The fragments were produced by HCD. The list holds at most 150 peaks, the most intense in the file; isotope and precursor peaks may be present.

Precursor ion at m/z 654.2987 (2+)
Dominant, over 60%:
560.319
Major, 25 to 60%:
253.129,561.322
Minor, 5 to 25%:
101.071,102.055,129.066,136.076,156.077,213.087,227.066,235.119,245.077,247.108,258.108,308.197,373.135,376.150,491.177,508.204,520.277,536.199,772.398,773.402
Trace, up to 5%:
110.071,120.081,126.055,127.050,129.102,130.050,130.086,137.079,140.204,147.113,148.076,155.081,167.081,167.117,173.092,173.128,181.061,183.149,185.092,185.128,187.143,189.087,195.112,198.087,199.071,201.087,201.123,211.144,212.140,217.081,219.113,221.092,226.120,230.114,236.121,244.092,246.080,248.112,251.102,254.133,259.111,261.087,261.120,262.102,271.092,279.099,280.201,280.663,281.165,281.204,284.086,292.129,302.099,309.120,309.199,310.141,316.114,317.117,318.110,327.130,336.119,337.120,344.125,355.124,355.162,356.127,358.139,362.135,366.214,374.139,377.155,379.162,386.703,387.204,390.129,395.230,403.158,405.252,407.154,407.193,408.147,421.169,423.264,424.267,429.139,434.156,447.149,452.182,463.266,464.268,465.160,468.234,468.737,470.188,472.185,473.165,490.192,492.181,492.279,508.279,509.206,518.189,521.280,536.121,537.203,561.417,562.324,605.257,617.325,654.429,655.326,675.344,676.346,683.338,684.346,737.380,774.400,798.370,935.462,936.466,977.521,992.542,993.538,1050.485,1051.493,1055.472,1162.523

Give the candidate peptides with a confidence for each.
1. GAEDYPDPPIPH (prob. 0.99)

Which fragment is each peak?
101.071 (a2), 102.055 (imm(E)), 110.071 (imm(H)), 129.066 (b2), 136.076 (imm(Y)), 137.079 (imm(Y) isotope), 156.077 (y1), 167.117 (int(PP-CO)), 173.092 (int(AE-CO)), 183.149 (int(PI-CO)), 185.092 (int(PD-CO)), 195.112 (int(PP)), 201.087 (int(AE)), 211.144 (int(PI)), 213.087 (int(PD)), 217.081 (int(ED-CO)), 227.066 (int(ED-H2O)), 230.114 (a3), 235.119 (y2-H2O), 236.121 (y2-H2O isotope), 245.077 (int(ED)), 246.080 (int(ED) isotope), 251.102 (int(DY-CO)), 253.129 (y2), 254.133 (y2 isotope), 258.108 (b3), 259.111 (b3 isotope), 279.099 (int(DY)), 308.197 (int(PPI)), 309.199 (int(PPI) isotope), 310.141 (int(PDP)), 316.114 (int(AED)), 317.117 (int(AED) isotope), 355.124 (b4-H2O), 356.127 (b4-H2O isotope), 366.214 (y3), 373.135 (b4), 374.139 (b4 isotope), 376.150 (int(DYP)), 377.155 (int(DYP) isotope), 386.703 (y7^2), 387.204 (y7^2 isotope), 405.252 (int(PPIP)), 407.193 (int(PDPP)), 463.266 (y4), 464.268 (y4 isotope), 468.234 (y8^2), 468.737 (y8^2 isotope), 491.177 (int(DYPD)), 492.181 (int(DYPD) isotope), 508.204 (a5), 509.206 (a5 isotope), 518.189 (b5-H2O), 520.277 (int(PDPPI)), 521.280 (int(PDPPI) isotope), 536.199 (b5), 537.203 (b5 isotope), 560.319 (y5), 561.322 (y5 isotope), 562.324 (y5 2nd isotope), 617.325 (int(PDPPIP)), 675.344 (y6), 676.346 (y6 isotope), 772.398 (y7), 773.402 (y7 isotope), 774.400 (y7 2nd isotope), 935.462 (y8), 936.466 (y8 isotope), 1050.485 (y9), 1051.493 (y9 isotope), 1055.472 (b10)

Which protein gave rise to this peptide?
Sorbin and SH3 domain-containing protein 2 (SORBS2, O94875), residues 1003 to 1014.